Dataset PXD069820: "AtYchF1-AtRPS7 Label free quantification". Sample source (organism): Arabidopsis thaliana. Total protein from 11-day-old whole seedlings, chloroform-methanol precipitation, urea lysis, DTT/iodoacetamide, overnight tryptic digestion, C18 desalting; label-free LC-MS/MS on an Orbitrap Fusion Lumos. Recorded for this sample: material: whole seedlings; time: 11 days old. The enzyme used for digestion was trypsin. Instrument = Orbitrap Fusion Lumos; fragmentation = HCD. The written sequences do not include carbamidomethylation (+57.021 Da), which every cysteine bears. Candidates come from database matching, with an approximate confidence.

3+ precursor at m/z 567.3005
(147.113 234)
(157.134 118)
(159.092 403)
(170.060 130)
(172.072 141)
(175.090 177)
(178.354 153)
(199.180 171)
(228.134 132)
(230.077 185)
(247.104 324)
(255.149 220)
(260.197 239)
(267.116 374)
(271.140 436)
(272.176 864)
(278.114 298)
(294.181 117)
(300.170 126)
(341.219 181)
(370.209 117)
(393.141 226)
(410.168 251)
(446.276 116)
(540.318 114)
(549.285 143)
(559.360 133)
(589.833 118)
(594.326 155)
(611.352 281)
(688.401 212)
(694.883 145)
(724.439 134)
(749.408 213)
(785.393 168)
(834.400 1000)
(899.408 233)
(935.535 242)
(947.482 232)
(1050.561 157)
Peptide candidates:
1. AMVRDPDNLELWLK, 99%
Calculated monoisotopic mass: 1698.8763 Da; Mass error: +2.0 ppm; Protein: Oxaloacetate tautomerase FAHD1, mitochondrial (FAHD1, Q93ZE5); Position in protein: 134-147; Precursor neutral mass: 1698.880 Da; Order taken from the database: A1-M2, V3-N8
Explained peaks:
(147.113 234) <y1>
(157.134 118) <unknown>
(159.092 403) <imm W>
(170.060 130) <unknown>
(172.072 141) <unknown>
(175.090 177) <a2>
(178.354 153) <unknown>
(199.180 171) <unknown>
(228.134 132) <unknown>
(230.077 185) <unknown>
(247.104 324) <unknown>
(255.149 220) <unknown>
(260.197 239) <y2>
(267.116 374) <unknown>
(271.140 436) <unknown>
(272.176 864) <unknown>
(278.114 298) <unknown>
(294.181 117) <unknown>
(300.170 126) <unknown>
(341.219 181) <unknown>
(370.209 117) <unknown>
(393.141 226) <unknown>
(410.168 251) <unknown>
(446.276 116) <y3>
(540.318 114) <unknown>
(549.285 143) <unknown>
(559.360 133) <y4>
(589.833 118) <unknown>
(594.326 155) <unknown>
(611.352 281) <unknown>
(688.401 212) <y5>
(694.883 145) <unknown>
(724.439 134) <unknown>
(749.408 213) <y12 2+>
(785.393 168) <unknown>
(834.400 1000) <unknown>
(899.408 233) <b8>
(935.535 242) <unknown>
(947.482 232) <unknown>
(1050.561 157) <unknown>
Probably co-isolated: MYEVKDPNAIFVFK [z=3] - 294.181 y2; 540.318 y4; 724.439 y6; 935.535 y8; 1050.561 y9